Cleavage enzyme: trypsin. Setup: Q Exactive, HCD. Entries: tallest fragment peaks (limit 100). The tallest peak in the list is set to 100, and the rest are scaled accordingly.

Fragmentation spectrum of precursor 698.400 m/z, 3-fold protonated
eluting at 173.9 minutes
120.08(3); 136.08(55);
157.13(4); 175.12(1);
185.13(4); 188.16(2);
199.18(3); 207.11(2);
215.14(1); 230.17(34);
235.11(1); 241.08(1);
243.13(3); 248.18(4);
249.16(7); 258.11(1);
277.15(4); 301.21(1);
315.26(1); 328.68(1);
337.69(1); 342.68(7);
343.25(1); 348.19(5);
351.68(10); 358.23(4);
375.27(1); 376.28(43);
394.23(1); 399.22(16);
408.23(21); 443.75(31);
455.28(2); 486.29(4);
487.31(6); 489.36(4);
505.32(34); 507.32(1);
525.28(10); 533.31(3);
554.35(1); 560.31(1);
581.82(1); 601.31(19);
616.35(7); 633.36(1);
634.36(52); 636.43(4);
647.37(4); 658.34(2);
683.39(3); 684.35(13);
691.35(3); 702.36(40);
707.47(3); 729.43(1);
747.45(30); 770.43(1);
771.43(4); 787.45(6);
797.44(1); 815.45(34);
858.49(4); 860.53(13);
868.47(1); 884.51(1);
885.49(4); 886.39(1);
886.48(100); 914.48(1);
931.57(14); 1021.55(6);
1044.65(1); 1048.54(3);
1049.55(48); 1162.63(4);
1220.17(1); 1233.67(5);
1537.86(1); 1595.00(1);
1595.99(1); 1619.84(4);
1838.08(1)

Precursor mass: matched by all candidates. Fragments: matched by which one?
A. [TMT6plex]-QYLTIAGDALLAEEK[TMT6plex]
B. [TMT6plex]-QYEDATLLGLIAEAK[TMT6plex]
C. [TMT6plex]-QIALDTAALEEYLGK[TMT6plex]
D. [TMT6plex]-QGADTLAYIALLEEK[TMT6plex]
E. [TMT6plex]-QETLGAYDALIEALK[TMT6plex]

Choice D ([TMT6plex]-QGADTLAYIALLEEK[TMT6plex]).

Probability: 99%
Annotation: y1+ (376.28) | y2+ (505.32) | y3+ (634.36) | y4+ (747.45) | y5+ (860.53) | y6+ (931.57) | y7+ (1044.65) | b1+ (358.23) | b3+ (486.29) | b4+ (601.31) | b5+ (702.36) | b6+ (815.45) | b7+ (886.48) | b8+ (1049.55) | b9+ (1162.63) | b10+ (1233.67) | y2-H2O+ (487.31) | y3-H2O+ (616.35) | y4-H2O+ (729.43) | b5-H2O+ (684.35) | b6-H2O+ (797.44) | b7-H2O+ (868.47) | a6+ (787.45) | a7+ (858.49) | a8+ (1021.55) | internal LA-CO (157.13) | internal LA (185.13) | internal AY-CO (207.11) | internal TL (215.14) | internal AY (235.11) | internal LE (243.13) | internal YI-CO (249.16) | internal YI (277.15) | internal LAY (348.19) | Imm-Y (136.08) | tag ion (230.17)